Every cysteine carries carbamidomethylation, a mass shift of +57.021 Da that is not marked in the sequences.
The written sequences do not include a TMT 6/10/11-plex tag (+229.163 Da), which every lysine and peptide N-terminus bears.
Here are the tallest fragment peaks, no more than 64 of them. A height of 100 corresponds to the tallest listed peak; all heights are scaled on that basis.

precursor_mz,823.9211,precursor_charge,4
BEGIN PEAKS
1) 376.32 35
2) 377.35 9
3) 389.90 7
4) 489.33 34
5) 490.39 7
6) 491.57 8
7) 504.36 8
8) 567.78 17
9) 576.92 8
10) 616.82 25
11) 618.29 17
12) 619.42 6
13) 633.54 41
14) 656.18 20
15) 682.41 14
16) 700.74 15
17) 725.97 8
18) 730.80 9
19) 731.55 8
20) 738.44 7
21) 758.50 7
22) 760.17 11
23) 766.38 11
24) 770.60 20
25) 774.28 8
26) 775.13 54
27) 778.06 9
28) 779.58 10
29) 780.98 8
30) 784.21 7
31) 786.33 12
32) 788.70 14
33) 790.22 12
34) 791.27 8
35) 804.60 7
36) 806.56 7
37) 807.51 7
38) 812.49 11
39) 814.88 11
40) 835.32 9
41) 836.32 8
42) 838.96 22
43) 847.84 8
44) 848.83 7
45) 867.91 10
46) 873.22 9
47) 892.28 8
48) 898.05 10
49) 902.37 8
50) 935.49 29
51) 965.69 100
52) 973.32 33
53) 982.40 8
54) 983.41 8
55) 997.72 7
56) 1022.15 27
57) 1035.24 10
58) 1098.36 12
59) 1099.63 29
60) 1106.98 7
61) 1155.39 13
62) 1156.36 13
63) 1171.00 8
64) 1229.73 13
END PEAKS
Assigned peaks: [(504.36, "y4"), (758.50, "a6"), (760.17, "y6"), (779.58, "y13-H2O 2+"), (788.70, "y13 2+"), (867.91, "b15-H3PO4 2+"), (935.49, "b7-H2O"), (965.69, "y16 2+ or b16 2+"), (1022.15, "y17 2+")]
Likeliest peptide: LVSSAVS(+79.97)PSIIPQEDPSQQFLQQSLER
Certainty: 0.70
Also possible: LVSSAVSPS(+79.97)IIPQEDPSQQFLQQSLER [0.05]; LVSS(+79.97)AVSPSIIPQEDPSQQFLQQSLER [0.05]; LVS(+79.97)SAVSPSIIPQEDPSQQFLQQSLER [0.05]
Protein's organism: Homo sapiens

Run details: The sample material stems from Homo sapiens. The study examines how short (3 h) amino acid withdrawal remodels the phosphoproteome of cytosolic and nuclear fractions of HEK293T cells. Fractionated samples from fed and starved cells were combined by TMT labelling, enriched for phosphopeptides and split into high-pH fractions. Sample conditions: strain: HEK293T; material: cells; extract: phosphopeptide enrichment (Fe-NTA); fraction: 6. Protein digestion was performed with trypsin. Peptides were fragmented with CID and the spectra were recorded on Orbitrap Fusion Lumos. Fragment tolerance: 0.5 m/z.